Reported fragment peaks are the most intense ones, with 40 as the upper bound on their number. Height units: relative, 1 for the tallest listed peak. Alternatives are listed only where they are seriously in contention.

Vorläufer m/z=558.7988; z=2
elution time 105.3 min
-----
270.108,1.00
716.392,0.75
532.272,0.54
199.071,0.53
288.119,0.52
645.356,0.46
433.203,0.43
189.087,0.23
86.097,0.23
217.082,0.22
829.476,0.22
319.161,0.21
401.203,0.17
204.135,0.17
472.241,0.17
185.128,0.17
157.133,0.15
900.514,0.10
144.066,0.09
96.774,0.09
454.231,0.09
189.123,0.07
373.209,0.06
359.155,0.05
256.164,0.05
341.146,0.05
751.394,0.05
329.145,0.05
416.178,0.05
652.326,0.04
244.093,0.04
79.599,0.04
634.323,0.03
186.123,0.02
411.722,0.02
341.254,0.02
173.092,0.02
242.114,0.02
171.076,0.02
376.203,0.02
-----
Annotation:
* 204.14 = y1 +K(cam)
* 319.16 = y2 +D
* 433.20 = y3 +N
* 532.27 = y4 +V
* 645.36 = y5 +I
* 716.39 = y6 +A
* 829.48 = y7 +L
* 900.51 = y8 +A
* 217.08 = b2 +DT
* 288.12 = b3 +A
* 401.20 = b4 +L
* 472.24 = b5 +A
* 186.12 = y1-H2O
* 416.18 = y3-NH3
* 199.07 = b2-H2O
* 270.11 = b3-H2O
* 454.23 = b5-H2O
* 189.09 = a2
* 373.21 = a4
* 157.13 = AL-CO internal
* 173.09 = TA internal
* 185.13 = AL internal
* 256.16 = ALA internal
* 329.15 = VND internal
* 86.10 = immonium L/I
Possible identities:
* DTALAIVNDK(cam), probability 0.75
Observed mass: 1115.583 Da

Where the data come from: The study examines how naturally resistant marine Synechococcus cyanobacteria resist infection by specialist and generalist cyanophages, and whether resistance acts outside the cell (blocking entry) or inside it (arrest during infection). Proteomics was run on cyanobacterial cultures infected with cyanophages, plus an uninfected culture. The sample: organism: Synechococcus; treatment: cyanophage infection. The protease here was trypsin. Acquired on Q Exactive with HCD.